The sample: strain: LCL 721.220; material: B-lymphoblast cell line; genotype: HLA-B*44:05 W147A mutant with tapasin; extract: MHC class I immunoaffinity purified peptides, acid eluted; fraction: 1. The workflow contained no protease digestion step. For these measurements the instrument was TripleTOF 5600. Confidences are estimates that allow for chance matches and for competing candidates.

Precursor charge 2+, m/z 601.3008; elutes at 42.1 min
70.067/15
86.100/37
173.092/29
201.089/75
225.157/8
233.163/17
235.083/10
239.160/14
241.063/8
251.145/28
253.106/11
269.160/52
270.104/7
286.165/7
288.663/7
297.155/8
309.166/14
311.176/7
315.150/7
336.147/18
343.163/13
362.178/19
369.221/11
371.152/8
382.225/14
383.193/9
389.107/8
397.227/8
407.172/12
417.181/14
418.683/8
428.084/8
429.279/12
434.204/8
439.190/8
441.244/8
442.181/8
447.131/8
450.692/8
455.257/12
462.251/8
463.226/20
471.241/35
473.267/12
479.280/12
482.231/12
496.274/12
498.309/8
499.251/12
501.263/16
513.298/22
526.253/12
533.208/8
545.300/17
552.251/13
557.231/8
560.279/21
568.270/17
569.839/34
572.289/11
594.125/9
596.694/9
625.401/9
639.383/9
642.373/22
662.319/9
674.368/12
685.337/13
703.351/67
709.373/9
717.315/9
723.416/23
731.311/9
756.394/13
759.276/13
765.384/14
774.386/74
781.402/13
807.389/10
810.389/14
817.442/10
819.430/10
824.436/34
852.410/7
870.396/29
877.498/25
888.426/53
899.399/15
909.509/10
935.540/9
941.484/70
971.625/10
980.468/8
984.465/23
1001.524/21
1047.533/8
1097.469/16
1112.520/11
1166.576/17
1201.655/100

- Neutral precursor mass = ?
  Take the m/z, subtract 1.00728, multiply what remains by 2, and you get 1200.587 Da.

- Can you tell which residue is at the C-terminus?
  Leucine or isoleucine (L/I).

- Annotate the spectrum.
  173.092 -> a_2; 201.089 -> b_2; 269.160 -> y_2; 455.257 -> y_4; 482.231 -> b_5-NH3; 499.251 -> b_5; 501.263 -> y_9++; 685.337 -> y_6-H2O; 703.351 -> y_6; 774.386 -> y_7; 824.436 -> y_8-CH4SO; 888.426 -> y_8; 984.465 -> y_9-NH3; 1001.524 -> y_9; 1112.520 -> y_10-H2O

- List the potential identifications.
  1. AEINATM[Oxidation]SVHL	near certain, 99%